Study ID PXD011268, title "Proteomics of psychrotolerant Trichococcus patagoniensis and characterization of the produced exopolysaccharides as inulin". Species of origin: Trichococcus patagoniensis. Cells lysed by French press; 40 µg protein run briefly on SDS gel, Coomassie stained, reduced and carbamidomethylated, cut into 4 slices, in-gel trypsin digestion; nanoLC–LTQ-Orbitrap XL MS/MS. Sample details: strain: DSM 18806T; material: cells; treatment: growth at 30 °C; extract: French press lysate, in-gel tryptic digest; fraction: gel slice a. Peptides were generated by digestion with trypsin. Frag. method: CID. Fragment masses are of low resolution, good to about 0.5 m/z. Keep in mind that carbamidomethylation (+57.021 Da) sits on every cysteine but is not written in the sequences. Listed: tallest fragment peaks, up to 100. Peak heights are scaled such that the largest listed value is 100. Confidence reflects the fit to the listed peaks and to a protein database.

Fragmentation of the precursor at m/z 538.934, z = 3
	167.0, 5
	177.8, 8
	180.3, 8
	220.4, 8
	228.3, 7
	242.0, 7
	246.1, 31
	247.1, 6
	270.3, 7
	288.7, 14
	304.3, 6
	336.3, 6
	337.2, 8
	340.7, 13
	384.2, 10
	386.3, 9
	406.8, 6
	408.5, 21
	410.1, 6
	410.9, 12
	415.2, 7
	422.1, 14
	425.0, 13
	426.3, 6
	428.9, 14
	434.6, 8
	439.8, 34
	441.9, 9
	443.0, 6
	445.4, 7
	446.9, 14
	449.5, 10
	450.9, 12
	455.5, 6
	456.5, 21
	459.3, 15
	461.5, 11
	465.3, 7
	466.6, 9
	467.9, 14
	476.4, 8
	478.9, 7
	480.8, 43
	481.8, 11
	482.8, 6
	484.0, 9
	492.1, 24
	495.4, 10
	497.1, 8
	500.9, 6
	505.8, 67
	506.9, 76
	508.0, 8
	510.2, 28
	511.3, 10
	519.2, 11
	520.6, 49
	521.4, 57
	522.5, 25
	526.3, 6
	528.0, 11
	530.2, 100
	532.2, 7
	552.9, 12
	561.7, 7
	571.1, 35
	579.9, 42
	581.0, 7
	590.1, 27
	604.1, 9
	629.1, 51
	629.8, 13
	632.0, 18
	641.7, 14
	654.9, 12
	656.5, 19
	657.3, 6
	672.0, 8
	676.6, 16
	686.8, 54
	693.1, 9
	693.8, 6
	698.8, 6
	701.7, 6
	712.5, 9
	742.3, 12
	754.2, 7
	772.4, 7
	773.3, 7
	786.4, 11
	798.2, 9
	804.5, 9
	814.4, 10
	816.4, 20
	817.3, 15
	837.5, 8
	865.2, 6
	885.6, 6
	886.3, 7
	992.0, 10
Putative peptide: GGDQVVVRAENEDAR, probability 98%
Modifications: none | Backbone bonds with an ion: 8 of 14 | Organism: Trichococcus patagoniensis | Observed mass: 1613.780 Da | Stretches of unproven order: G1-Q4, N11-D13, A14-R15
Explained peaks: y2 246.1, y5 604.1, y7 804.5, y8(2+) 480.8, y9(2+) 530.2, y10(2+) 579.9, y11(2+) 629.1, b9(2+) 441.9